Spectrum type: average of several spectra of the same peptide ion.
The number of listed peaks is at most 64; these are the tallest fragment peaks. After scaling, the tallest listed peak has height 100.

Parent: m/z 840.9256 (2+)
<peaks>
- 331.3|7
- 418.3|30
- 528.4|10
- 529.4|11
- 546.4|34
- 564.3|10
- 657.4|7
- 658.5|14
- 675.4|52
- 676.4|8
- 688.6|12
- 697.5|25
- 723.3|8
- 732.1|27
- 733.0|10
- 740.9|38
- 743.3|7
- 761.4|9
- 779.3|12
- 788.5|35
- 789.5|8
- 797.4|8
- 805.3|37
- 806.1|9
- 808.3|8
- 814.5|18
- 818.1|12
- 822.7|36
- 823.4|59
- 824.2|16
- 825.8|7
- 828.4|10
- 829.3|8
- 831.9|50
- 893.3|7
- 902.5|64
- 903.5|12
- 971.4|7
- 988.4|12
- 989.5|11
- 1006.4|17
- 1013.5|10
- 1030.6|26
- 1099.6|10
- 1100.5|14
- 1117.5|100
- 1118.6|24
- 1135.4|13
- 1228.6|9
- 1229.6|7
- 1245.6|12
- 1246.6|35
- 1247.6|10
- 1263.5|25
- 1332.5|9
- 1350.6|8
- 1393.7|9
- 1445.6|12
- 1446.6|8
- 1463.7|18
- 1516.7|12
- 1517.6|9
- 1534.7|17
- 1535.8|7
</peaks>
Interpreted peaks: y(3) at 331.3, y(4) at 418.3, y(5) at 546.4, y(6) at 675.4, y(7) at 788.5, y(8) at 902.5, y(9) at 1030.6, y(10) at 1117.5, y(11) at 1246.6, y(12) at 1393.7, y(12)(2+) at 697.5, y(13)(2+) at 740.9, y(14)(2+) at 797.4, b(5) at 564.3, b(7) at 779.3, b(8) at 893.3, b(9) at 1006.4, b(10) at 1135.4, b(11) at 1263.5, b(12) at 1350.6, b(13) at 1463.7, b(14) at 1534.7, y(5)-18 at 528.4, y(6)-18 at 657.4, y(9)-17 at 1013.5, y(10)-18 at 1099.6, y(10)-17 at 1100.5, y(11)-18 at 1228.6, b(7)-18 at 761.4, b(9)-18 at 988.4, b(11)-18 at 1245.6, b(13)-18 at 1445.6, b(14)-18 at 1516.7, precursor-18(2+) at 831.9, y(6) 13C at 676.4, y(7) 13C at 789.5, y(8) 13C at 903.5, y(10) 13C at 1118.6, y(11) 13C at 1247.6, b(14)-18 13C at 1517.6, b(14) 13C at 1535.8
Best candidate: SLSFESQNLEQSLAK, probability 0.99
PTMs: none; Molecular formula: C72H117N19O27; Calculated monoisotopic mass: 1679.8366 Da; Matched intensity: 70%; Bond coverage: 14 of 14; Species: Schizosaccharomyces pombe; Residues the ladder does not order: none

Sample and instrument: Sample species: Schizosaccharomyces pombe. Fragmentation type: CID. MS2 resolution: low (0.5 m/z tolerance).